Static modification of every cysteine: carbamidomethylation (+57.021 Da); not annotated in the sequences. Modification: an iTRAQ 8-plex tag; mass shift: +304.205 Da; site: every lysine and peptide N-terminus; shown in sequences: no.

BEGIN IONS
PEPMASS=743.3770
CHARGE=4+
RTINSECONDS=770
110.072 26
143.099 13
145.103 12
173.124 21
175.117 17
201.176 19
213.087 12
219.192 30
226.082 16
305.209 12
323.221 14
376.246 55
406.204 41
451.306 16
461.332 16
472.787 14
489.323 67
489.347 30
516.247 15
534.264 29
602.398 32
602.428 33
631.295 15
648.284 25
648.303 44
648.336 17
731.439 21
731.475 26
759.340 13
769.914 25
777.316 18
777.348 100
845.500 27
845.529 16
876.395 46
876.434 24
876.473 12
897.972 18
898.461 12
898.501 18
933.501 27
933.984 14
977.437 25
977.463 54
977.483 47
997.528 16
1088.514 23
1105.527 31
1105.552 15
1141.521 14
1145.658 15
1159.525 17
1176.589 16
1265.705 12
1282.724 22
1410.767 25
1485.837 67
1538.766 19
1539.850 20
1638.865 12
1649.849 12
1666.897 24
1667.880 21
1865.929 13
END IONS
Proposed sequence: ALLENVNSHQQQQAQTVENQGSSR - 99%
Mods: only the fixed ones | Precursor error: -2.3 ppm | Intensity explained: 48% | Cleavages seen: 17 of 23 | Order taken from the database: E4-N5, V6-S8, G21-S23
Identified fragments: H immonium = 110.072 | y1 = 175.117 | b1 = 376.246 | y4 = 406.204 | a2 = 461.332 | y5-H2O = 516.247 | y5 = 534.264 | b3 = 602.428 | y6 = 648.303 | y7-H2O = 759.340 | b11(2+) = 769.914 | y7 = 777.348 | b5 = 845.500 | y8 = 876.434 | b13(2+) = 897.972 | b14(2+) = 933.501 | y9 = 977.463 | b15(2+) = 997.528 | y10-NH3 = 1088.514 | y10 = 1105.527 | b8 = 1145.658 | y11-NH3 = 1159.525 | b9 = 1282.724 | b10 = 1410.767 | b12-NH3 = 1649.849 | b12 = 1666.897

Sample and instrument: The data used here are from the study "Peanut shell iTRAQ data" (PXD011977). organism=Arachis hypogaea. Sample conditions: run type: fraction series; material: shell; extract: high-pH reversed-phase peptide fraction; itraq channels: mixed treatment conditions. The digest was prepared with trypsin. The experiment used TripleTOF 5600 as its mass spectrometer.